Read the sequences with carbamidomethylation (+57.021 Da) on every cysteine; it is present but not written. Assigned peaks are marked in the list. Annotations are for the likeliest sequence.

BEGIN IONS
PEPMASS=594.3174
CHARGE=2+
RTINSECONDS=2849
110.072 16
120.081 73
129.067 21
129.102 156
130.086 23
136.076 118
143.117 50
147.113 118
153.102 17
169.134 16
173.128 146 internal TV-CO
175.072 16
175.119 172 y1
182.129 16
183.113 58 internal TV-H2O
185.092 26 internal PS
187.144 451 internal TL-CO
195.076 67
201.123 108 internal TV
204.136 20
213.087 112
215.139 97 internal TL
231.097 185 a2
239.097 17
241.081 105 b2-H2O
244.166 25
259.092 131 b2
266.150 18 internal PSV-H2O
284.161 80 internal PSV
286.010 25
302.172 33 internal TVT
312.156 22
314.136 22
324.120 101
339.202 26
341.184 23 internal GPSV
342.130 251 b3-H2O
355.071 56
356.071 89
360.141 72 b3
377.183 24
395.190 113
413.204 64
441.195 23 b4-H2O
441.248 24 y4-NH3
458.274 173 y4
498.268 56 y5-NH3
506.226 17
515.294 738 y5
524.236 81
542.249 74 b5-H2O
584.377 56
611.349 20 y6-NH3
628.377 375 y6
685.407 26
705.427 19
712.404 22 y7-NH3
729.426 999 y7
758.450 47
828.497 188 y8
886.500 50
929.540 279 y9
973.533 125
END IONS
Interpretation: EETVTLGPSVR
Confidence in the match: confident
Modifications: none | Calculated monoisotopic mass: 1186.6194 Da | Precursor mass error: +0.7 ppm | Explained intensity: 73% | Bond coverage: 7 of 10 | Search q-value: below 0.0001 | Protein: Uncharacterized protein (A0A3Q7F2G2) | Location: 527-537

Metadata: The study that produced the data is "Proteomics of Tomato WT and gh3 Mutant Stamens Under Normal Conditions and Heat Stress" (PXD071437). The sample material stems from Solanum lycopersicum. Recorded for this sample: strain: Micro-Tom; material: stamens from 10 mm floral buds. The proteins had been digested by trypsin. Source instrument: Q Exactive.